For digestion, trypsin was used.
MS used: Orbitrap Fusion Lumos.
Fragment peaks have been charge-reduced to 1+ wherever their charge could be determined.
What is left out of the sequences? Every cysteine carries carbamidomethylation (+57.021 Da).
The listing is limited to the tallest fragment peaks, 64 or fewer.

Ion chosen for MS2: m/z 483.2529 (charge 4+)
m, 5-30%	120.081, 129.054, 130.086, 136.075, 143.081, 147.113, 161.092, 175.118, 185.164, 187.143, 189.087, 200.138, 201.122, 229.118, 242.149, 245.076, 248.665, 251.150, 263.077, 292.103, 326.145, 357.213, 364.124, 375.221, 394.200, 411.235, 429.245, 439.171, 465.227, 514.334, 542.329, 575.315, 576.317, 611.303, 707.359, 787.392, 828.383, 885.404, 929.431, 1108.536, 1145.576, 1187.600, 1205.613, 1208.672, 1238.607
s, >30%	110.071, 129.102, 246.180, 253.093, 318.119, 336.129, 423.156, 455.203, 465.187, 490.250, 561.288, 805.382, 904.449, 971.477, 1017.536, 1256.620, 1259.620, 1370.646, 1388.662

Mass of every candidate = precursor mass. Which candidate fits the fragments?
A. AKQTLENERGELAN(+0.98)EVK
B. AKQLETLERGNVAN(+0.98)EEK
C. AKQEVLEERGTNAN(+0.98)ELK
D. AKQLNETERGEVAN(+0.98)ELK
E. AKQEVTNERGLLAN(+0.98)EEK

Candidate A. Matches (b and y ions) = 12 for A, 3 for B, 2 for C, 4 for D and 2 for E.

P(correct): 99%
Peaks accounted for:
mz,ion
129.102,y1-H2O
130.086,y1-NH3
147.113,y1
200.138,b2
246.180,y2
357.213,y3-H2O
375.221,y3
411.235,b4-H2O
429.245,b4
490.250,y4
514.334,a5
542.329,b5
561.288,y5
1145.576,y10
1238.607,b11-H2O
1256.620,b11
1259.620,y11
1370.646,y12-H2O
1388.662,y12